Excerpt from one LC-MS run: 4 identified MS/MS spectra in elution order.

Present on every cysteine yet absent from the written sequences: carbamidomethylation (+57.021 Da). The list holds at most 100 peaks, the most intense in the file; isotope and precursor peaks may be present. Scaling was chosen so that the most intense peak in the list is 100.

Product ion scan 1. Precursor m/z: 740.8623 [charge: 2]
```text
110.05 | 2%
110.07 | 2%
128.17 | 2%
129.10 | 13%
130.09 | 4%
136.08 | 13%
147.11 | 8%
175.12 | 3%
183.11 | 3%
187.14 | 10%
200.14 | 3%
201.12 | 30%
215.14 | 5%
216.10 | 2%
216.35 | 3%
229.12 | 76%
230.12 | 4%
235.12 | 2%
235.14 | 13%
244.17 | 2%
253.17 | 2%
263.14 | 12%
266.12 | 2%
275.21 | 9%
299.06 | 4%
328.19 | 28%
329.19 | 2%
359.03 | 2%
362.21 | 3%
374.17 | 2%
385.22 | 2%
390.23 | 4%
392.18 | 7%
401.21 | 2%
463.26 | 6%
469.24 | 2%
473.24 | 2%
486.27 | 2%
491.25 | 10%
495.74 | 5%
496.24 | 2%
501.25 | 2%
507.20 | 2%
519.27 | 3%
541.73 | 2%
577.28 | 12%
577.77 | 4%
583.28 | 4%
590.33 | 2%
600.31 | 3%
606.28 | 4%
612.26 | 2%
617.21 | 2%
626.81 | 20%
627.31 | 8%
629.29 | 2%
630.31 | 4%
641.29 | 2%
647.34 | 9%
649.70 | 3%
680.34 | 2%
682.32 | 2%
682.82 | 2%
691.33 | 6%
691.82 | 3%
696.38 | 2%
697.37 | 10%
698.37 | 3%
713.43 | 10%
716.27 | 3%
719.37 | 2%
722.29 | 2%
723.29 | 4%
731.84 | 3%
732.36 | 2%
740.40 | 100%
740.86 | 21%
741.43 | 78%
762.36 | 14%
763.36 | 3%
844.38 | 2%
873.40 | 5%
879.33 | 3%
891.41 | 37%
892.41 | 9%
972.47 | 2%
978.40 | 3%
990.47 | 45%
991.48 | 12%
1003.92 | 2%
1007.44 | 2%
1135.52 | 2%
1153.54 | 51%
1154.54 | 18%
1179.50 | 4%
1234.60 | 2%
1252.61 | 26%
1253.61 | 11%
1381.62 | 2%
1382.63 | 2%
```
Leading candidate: VEVYVEDQEDKK [99%]
Mods: none; Explained intensity: 63%; Residues the ladder does not order: Q8-E9
Labelled peaks: 129.10 y1-H2O+; 130.09 y1-NH3+; 136.08 imm Y; 147.11 y1+; 201.12 a2+; 229.12 b2+; 230.12 b2+ M+1; 235.14 internal VY-CO; 263.14 internal VY; 275.21 y2+; 328.19 b3+; 362.21 internal VYV; 374.17 internal EVY-H2O; 390.23 y3+; 392.18 internal EVY; 463.26 a4+; 473.24 b4-H2O+; 491.25 b4+; 495.74 y8++; 577.28 y9++; 577.77 y9++ M+1; 626.81 y10++; 627.31 y10++ M+1; 630.31 y5-NH3+; 647.34 y5+; 682.32 y11-H2O++; 682.82 y11-H2O++ M+1; 691.33 y11++; 740.86 precursor++; 762.36 y6+; 873.40 y7-H2O+; 891.41 y7+; 892.41 y7+ M+1; 972.47 y8-H2O+; 990.47 y8+; 991.48 y8+ M+1; 1135.52 y9-H2O+; 1153.54 y9+; 1154.54 y9+ M+1; 1234.60 y10-H2O+; 1252.61 y10+; 1253.61 y10+ M+1

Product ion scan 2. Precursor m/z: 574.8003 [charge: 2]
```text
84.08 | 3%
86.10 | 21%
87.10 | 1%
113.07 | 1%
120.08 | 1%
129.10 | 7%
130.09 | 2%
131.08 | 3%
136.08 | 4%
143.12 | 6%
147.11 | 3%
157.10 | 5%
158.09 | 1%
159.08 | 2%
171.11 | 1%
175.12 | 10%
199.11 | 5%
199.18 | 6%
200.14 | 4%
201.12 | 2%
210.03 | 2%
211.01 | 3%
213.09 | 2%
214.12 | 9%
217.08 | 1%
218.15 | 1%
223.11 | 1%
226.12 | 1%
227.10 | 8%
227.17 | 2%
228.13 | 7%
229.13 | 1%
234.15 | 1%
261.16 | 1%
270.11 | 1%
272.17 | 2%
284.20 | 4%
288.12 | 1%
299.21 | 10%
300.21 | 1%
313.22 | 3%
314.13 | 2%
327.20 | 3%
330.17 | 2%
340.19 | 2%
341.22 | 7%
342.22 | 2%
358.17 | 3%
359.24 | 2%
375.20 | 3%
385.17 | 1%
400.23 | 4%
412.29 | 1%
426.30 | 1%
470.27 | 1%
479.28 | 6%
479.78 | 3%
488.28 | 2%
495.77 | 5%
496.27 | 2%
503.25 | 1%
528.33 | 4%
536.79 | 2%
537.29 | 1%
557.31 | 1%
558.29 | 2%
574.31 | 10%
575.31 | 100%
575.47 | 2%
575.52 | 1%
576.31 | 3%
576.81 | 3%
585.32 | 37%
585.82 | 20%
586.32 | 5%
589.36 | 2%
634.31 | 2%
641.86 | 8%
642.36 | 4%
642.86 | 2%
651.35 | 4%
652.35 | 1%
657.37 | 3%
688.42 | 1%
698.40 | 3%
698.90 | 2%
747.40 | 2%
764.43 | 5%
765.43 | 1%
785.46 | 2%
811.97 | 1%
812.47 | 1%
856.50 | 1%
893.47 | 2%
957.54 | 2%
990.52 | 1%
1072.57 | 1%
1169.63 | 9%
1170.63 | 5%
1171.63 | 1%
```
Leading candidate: GTPEIYINNK [99%]
Mods: none; Explained intensity: 20%; Residues the ladder does not order: G1-T2
Labelled peaks: 84.08 imm K-NH3; 86.10 imm L/I; 87.10 imm L/I M+1; 129.10 y1-H2O+; 130.09 y1-NH3+; 131.08 a2+; 136.08 imm Y; 147.11 y1+; 159.08 b2+; 228.13 a3+; 261.16 y2+; 358.17 y3-NH3+; 375.20 y3+; 385.17 b4+; 470.27 y4-H2O+; 488.28 y4+; 495.77 y8++; 496.27 y8++ M+1; 503.25 internal PEIY; 634.31 y5-NH3+; 651.35 y5+; 652.35 y5+ M+1; 747.40 y6-NH3+; 764.43 y6+; 765.43 y6+ M+1; 893.47 y7+; 990.52 y8+

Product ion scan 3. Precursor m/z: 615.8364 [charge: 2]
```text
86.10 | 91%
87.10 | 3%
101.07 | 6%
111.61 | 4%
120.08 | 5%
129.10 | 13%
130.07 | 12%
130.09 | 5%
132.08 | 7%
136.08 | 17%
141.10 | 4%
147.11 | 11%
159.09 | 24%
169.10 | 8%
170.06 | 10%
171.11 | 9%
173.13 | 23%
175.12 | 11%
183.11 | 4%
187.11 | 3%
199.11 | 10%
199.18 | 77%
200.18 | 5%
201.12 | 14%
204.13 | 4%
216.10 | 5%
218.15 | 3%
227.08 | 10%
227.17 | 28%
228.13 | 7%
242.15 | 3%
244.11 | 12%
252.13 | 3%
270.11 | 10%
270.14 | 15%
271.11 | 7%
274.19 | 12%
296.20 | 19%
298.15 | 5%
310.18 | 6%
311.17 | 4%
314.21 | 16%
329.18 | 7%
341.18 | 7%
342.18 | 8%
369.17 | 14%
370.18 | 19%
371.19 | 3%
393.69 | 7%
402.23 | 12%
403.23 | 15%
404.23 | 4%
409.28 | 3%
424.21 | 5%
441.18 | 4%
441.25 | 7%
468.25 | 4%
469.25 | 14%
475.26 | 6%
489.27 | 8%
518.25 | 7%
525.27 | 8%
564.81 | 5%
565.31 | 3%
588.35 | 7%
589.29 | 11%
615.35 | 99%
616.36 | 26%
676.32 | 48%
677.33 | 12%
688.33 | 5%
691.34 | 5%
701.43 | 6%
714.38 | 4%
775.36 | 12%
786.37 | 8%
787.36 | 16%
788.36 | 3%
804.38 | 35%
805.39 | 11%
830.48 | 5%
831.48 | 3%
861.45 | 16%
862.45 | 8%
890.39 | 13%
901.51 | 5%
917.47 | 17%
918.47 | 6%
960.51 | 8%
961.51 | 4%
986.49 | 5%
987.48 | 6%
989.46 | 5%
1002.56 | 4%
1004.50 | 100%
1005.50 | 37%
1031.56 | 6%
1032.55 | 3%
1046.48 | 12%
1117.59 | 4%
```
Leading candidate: LISLQSADEVR [99%]
Mods: none; Explained intensity: 52%; Residues the ladder does not order: A7-D8
Labelled peaks: 86.10 imm L/I; 87.10 imm L/I M+1; 101.07 imm Q; 173.13 internal IS-CO; 175.12 y1+; 183.11 internal IS-H2O; 199.18 a2+; 200.18 a2+ M+1; 201.12 internal IS; 216.10 internal QS; 227.17 b2+; 242.15 internal LQ; 274.19 y2+; 296.20 b3-H2O+; 311.17 internal SLQ-H2O; 314.21 b3+; 329.18 internal SLQ; 393.69 y7-H2O++; 403.23 y3+; 409.28 b4-H2O+; 589.29 y5+; 676.32 y6+; 677.33 y6+ M+1; 786.37 y7-H2O+; 787.36 y7-NH3+; 788.36 y7-NH3+ M+1; 804.38 y7+; 805.39 y7+ M+1; 917.47 y8+; 918.47 y8+ M+1; 986.49 y9-H2O+; 987.48 y9-NH3+; 1004.50 y9+; 1005.50 y9+ M+1; 1117.59 y10+
Looks chimeric with: WGVDSYTNYK, charge 2, m/z 616.78; its peaks: 147.11 y1+; 244.11 b2+; 310.18 y2+; 525.27 y4+; 688.33 y5+; 775.36 y6+; 890.39 y7+; 989.46 y8+; 1046.48 y9+

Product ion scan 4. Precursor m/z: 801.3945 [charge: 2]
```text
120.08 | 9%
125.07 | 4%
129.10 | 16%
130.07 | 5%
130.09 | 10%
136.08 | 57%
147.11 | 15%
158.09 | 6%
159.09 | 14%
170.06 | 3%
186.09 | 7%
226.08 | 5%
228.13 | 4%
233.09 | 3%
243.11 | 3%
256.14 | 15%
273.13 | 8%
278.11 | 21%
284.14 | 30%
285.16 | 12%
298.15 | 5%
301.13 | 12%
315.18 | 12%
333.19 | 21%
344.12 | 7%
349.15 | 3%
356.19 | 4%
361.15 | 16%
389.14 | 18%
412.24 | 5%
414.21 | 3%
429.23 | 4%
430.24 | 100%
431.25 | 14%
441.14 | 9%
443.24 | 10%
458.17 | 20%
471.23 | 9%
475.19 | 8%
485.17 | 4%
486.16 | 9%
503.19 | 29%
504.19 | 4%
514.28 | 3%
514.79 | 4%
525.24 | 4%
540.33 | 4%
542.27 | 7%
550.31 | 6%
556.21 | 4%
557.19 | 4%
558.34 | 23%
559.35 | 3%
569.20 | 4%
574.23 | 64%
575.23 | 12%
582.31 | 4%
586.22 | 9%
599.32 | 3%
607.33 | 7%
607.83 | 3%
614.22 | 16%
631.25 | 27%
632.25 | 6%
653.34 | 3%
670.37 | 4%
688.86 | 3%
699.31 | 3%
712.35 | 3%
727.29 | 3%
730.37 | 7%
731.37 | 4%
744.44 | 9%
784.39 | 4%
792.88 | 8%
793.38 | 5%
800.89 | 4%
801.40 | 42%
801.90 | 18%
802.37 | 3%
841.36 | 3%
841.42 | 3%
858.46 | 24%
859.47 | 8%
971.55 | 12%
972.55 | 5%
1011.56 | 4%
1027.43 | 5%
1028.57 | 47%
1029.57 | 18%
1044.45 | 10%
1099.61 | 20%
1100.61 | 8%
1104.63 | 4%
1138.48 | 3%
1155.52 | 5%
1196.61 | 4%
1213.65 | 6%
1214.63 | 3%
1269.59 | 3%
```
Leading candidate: [Gln->pyro-Glu]-QNYNAGLNWKPWK [99%]
Mods: cyclisation to pyroglutamate on the N-terminus; Explained intensity: 83%; Residues the ladder does not order: Q1-N2, N8-W9
Labelled peaks: 129.10 y1-H2O+; 130.09 y1-NH3+; 136.08 imm Y; 147.11 y1+; 158.09 internal NA-CO; 159.09 imm W; 186.09 internal NA; 226.08 b2+; 228.13 internal LN; 243.11 internal NAG; 256.14 internal PW-CO; 273.13 internal NW-CO; 278.11 internal NY; 284.14 internal PW; 285.16 internal GLN; 301.13 internal NW; 315.18 y2-H2O+; 333.19 y2+; 349.15 internal YNA; 356.19 internal NAGL; 361.15 a3+; 389.14 b3+; 414.21 internal LNW; 430.24 y3+; 431.25 y3+ M+1; 471.23 internal GLNW; 475.19 a4+; 486.16 b4-NH3+; 503.19 b4+; 504.19 b4+ M+1; 514.79 y8++; 540.33 y4-H2O+; 550.31 y9++; 556.21 b5-H2O+; 557.19 b5-NH3+; 558.34 y4+; 559.35 y4+ M+1; 574.23 b5+; 575.23 b5+ M+1; 607.33 y10++; 607.83 y10++ M+1; 614.22 b6-NH3+; 631.25 b6+; 632.25 b6+ M+1; 688.86 y11++; 792.88 precursor-NH3++; 793.38 precursor-NH3++ M+1; 801.40 precursor++; 801.90 precursor++ M+1; 858.46 y6+; 859.47 y6+ M+1; 971.55 y7+; 972.55 y7+ M+1; 1027.43 b9-NH3+; 1028.57 y8+; 1029.57 y8+ M+1; 1044.45 b9+; 1099.61 y9+; 1100.61 y9+ M+1; 1155.52 b10-NH3+; 1196.61 y10-NH3+; 1213.65 y10+; 1269.59 b11+

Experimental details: Taxon: Segatella baroniae B14. Prevotella bryantii B14 was grown anaerobically with or without monensin (ethanol vehicle control) and sampled over 72 h for label-free proteomics. The design compares monensin-treated and control cultures across time points, with triplicate cultures. Protein digestion was performed with trypsin. Acquisition: HCD on Q Exactive HF.